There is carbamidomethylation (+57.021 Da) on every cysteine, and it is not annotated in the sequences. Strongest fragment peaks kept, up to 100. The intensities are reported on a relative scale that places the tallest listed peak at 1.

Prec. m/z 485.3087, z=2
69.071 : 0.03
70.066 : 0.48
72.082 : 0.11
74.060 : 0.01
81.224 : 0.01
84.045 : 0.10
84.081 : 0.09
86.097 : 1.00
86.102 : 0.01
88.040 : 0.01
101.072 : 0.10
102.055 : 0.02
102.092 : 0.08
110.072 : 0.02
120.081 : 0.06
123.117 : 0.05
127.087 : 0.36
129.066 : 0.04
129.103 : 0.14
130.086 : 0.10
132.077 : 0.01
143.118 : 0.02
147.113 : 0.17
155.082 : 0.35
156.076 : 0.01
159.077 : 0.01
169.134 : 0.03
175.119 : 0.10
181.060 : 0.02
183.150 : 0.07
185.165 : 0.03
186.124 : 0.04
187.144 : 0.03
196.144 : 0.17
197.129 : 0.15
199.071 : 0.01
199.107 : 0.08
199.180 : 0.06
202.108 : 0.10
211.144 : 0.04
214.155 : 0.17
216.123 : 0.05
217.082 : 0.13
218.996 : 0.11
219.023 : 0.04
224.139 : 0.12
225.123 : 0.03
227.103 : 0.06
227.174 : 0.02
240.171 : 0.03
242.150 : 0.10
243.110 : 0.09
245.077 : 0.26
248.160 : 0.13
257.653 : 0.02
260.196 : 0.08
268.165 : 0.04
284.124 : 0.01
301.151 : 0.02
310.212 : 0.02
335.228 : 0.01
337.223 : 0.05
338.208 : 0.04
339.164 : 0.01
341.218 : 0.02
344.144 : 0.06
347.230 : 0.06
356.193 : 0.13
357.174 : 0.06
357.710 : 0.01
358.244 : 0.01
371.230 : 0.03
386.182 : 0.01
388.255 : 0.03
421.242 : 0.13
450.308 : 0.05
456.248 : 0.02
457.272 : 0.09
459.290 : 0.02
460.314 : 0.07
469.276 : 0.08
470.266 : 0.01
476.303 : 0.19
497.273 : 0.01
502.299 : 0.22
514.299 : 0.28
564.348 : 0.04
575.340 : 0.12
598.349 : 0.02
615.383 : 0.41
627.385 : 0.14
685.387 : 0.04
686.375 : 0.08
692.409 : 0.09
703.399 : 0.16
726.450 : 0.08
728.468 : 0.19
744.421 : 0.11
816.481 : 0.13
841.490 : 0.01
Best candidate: QLIINQIK
Assignment confidence: very strong
Not ruled out: none in contention
Calculated monoisotopic mass: 968.6019 Da | Error: +1.0 ppm | Matched intensity: 41% | Observed mass: 968.603 Da | Order taken from the database: Q1-L2
Fragment matches:
ion	m/z
immonium Q-NH3	84.05
immonium K-NH3	84.08
immonium L/I	86.10
a1	101.07
y1-H2O	129.10
y1-NH3	130.09
y1	147.11
a2	214.16
b2-H2O	224.14
b2-NH3	225.12
b2	242.15
y2	260.20
b3-H2O	337.22
b3-NH3	338.21
IIN internal	341.22
INQ internal	356.19
y3-NH3	371.23
y3	388.26
b4-H2O	450.31
IINQ internal	469.28
precursor-H2O++	476.30
y4	502.30
b5-H2O	564.35
y5	615.38
b6-H2O	692.41
y6	728.47
Probable second peptide in the scan: GPLQDIVTK, 2+, precursor 485.78. Ions: b2 155.08, y2 248.16, b3 268.17, y3 347.23, y4 460.31, y5 575.34, y6 703.40, y7 816.48

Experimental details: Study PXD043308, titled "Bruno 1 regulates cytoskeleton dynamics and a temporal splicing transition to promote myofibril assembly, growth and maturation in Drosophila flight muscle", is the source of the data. Origin (species): Drosophila melanogaster. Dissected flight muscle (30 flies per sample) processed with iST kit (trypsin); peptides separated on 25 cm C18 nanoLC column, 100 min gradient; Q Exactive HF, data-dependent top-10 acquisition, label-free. The protein sample was treated with trypsin for digestion. Setup: Q Exactive HF, HCD.